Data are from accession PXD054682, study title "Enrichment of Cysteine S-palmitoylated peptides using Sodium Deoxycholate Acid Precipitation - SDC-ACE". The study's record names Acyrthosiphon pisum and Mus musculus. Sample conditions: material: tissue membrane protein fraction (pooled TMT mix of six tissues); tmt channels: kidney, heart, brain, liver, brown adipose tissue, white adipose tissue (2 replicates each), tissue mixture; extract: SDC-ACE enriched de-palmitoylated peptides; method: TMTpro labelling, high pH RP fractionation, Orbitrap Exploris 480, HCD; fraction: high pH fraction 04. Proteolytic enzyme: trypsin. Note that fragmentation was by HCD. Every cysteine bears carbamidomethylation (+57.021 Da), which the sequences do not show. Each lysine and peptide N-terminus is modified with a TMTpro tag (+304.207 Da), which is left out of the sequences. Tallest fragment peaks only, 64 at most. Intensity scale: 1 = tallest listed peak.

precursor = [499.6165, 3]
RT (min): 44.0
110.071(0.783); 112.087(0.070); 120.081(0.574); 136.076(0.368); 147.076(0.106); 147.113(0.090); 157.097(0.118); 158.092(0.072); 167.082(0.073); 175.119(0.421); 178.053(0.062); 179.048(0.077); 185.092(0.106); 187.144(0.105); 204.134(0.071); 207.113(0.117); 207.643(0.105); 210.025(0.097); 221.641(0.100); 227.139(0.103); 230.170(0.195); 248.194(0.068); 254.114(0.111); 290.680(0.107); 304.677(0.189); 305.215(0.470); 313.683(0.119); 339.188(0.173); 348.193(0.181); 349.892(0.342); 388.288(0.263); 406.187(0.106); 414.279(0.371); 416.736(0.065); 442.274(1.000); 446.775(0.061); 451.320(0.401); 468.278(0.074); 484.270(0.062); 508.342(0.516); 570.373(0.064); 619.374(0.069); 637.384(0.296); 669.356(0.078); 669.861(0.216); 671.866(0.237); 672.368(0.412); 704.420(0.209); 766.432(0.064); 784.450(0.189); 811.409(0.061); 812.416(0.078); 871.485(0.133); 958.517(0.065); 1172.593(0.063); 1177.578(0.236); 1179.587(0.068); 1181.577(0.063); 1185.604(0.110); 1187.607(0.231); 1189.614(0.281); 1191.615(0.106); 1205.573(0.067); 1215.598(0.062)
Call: HPSSFEGK (99%)
PTMs: only the fixed ones; Theoretical neutral mass: 1495.8280 Da; Mass error: -0.2 ppm; Matched intensity: 48%; Bonds covered: 7 of 7; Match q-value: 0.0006; Stretches of unproven order: none
Labelled peaks: 110.071 immonium H; 120.081 immonium F; 157.097 int. PS-CO; 167.082 int. PS-H2O; 185.092 int. PS; 221.641 b1^2+; 304.677 b3-H2O^2+; 305.215 whole tag; 313.683 b3^2+; 348.193 b4-H2O^2+; 414.279 a1; 442.274 b1; 451.320 y1; 508.342 y2; 619.374 y3-H2O; 637.384 y3; 784.450 y4; 871.485 y5; 958.517 y6